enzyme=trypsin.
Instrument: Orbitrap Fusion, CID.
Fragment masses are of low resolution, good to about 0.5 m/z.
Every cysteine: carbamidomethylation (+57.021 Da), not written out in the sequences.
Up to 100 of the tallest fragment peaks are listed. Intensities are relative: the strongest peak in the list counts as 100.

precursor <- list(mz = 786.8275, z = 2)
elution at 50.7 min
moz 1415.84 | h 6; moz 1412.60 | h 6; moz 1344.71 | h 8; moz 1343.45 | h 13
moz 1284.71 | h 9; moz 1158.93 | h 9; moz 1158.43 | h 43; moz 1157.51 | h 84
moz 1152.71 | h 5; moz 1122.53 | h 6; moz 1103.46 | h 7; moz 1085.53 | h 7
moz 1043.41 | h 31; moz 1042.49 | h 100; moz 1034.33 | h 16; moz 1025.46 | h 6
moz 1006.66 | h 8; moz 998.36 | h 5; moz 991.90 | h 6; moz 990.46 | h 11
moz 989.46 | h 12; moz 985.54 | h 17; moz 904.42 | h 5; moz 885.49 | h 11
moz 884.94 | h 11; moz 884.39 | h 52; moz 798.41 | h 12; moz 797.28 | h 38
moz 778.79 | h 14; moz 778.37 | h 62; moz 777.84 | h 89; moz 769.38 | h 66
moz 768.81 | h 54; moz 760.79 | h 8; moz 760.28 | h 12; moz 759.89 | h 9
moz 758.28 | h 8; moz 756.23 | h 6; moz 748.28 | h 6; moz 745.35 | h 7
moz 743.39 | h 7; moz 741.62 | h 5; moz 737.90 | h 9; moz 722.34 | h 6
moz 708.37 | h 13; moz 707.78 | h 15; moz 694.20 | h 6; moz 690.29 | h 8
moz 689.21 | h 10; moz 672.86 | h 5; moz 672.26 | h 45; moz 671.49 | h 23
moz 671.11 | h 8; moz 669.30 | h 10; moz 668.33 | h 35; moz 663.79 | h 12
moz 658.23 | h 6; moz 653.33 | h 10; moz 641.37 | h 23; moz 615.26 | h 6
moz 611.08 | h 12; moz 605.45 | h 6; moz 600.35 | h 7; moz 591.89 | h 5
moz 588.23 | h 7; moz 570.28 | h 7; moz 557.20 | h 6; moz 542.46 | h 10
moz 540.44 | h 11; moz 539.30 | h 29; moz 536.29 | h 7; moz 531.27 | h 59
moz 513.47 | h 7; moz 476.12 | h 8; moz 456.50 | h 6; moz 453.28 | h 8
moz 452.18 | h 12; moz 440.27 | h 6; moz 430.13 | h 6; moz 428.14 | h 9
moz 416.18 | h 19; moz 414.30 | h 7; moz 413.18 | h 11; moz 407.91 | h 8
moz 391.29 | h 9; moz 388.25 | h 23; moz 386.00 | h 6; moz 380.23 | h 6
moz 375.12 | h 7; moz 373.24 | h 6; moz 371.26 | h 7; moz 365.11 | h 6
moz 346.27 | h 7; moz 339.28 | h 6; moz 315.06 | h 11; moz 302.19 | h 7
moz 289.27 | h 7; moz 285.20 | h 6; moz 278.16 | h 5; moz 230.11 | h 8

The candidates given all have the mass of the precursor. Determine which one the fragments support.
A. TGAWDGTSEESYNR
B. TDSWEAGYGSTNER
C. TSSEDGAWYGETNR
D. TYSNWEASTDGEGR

Answer: A

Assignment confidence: near certain, 99%
Fragment matches: 289.27 y2, 452.18 y3, 539.30 y4, 668.33 y5, 797.28 y6, 884.39 y7, 985.54 y8, 1042.49 y9, 1157.51 y10, 1343.45 y11, 672.26 y11^2, 707.78 y12^2, 230.11 b3, 416.18 b4, 531.27 b5, 588.23 b6, 689.21 b7, 1034.33 b10, 1025.46 y9-17, 570.28 b6-18, 758.28 b8-18, 1103.46 b11-18, 388.25 a4, 777.84 prec-18^2, 540.44 y4 isotope, 669.30 y5 isotope, 798.41 y6 isotope, 1043.41 y9 isotope, 1158.43 y10 isotope